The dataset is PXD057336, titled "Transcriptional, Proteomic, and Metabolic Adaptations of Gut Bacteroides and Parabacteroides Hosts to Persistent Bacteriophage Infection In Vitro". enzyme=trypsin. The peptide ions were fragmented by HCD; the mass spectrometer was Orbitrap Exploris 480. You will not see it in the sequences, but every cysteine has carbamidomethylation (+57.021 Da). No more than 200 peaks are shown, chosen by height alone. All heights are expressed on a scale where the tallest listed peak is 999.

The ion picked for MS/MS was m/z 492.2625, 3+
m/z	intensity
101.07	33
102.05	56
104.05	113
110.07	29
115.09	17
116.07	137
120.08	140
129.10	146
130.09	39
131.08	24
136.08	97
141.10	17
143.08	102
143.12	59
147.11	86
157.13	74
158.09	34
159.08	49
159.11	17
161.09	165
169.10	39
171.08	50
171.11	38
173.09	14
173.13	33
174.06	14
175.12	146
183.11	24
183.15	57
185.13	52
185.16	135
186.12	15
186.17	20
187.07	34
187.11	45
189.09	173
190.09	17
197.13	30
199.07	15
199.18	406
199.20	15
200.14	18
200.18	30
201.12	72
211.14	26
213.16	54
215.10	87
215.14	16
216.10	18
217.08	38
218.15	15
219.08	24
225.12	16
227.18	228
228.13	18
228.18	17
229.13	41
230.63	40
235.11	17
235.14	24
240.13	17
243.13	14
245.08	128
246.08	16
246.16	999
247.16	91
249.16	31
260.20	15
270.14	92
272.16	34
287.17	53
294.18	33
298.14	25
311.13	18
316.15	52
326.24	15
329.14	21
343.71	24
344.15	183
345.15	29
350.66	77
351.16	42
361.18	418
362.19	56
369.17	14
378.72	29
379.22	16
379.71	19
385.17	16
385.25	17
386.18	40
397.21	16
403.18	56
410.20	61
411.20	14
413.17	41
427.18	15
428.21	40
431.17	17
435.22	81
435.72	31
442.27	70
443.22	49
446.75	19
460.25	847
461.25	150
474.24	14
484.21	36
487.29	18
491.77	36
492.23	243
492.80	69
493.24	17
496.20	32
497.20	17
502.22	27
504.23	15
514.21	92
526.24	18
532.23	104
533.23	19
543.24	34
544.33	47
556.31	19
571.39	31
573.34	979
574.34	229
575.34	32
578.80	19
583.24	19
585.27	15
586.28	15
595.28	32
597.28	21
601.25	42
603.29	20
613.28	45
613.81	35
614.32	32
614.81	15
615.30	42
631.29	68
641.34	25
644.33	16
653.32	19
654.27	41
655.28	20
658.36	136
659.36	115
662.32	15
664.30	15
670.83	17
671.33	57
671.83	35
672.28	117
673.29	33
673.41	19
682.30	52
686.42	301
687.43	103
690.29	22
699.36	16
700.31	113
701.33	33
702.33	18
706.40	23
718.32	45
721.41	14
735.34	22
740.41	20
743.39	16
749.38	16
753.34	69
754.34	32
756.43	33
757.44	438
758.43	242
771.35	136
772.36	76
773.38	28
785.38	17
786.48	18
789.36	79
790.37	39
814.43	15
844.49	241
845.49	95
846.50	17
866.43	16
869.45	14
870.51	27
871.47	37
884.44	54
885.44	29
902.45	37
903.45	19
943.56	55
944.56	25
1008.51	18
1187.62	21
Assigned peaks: E immonium at 102.05 | int(SA-CO) at 131.08 | int(AL-CO) at 157.13 | y1-NH3 at 158.09 | int(SA) at 159.08 | int(VS-CO) at 159.11 | a2 at 161.09 | int(VS-H2O) at 169.10 | b2-H2O at 171.08 | int(TV-CO) at 173.13 | y1 at 175.12 | int(TV-H2O) at 183.11 | int(AL) at 185.13 | int(LV-CO) at 185.16 | int(LV-CO) 13C at 186.17 | int(DA) at 187.07 | int(VS) at 187.11 | b2 at 189.09 | b2 13C at 190.09 | int(LL-CO) at 199.18 | int(LL-CO) 13C at 200.18 | int(TV) at 201.12 | int(LV) at 213.16 | int(VD) at 215.10 | int(DE-CO) at 217.08 | int(LL) at 227.18 | int(LL) 13C at 228.18 | y2-NH3 at 229.13 | y4²⁺ at 230.63 | int(DE) at 245.08 | y2 at 246.16 | y2 13C at 247.16 | b3-H2O at 270.14 | int(SAL) at 272.16 | y5²⁺ at 287.17 | int(TVD-H2O) at 298.14 | int(TVD) at 316.15 | int(LLV) at 326.24 | y6²⁺ at 343.71 | int(VDE) at 344.15 | int(VDE) 13C at 345.15 | y3 at 361.18 | y3 13C at 362.19 | b4-H2O at 385.17 | b4 at 403.18 | int(DEVS) at 431.17 | y4-NH3 at 443.22 | y4 at 460.25 | y4 13C at 461.25 | b5-H2O at 514.21 | b5 at 532.23 | b5 13C at 533.23 | y5-NH3 at 556.31 | y5 at 573.34 | y5 13C at 574.34 | y5 13C2 at 575.34 | b6-H2O at 613.28 | b6 at 631.29 | y6 at 686.42 | y6 13C at 687.43 | b7-H2O at 700.31 | b7 at 718.32 | b8-H2O at 771.35 | b8 at 789.36 | b8 13C at 790.37 | y8 at 844.49 | y8 13C at 845.49 | b9-H2O at 884.44 | b9-H2O 13C at 885.44 | b9 at 902.45 | y9 at 943.56 | y9 13C at 944.56 | y11 at 1187.62
Leading candidate: STVDEVSALLVDAR [confident, 99%]
PTMs: none
Molecular formula: C62H107N17O24
Calculated monoisotopic mass: 1473.7675 Da
Precursor mass error: -1.2 ppm
Intensity explained: 62%
Bonds covered: 12 of 13
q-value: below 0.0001
Measured neutral mass: 1473.766 Da
Residues whose order the peaks leave open: S1-T2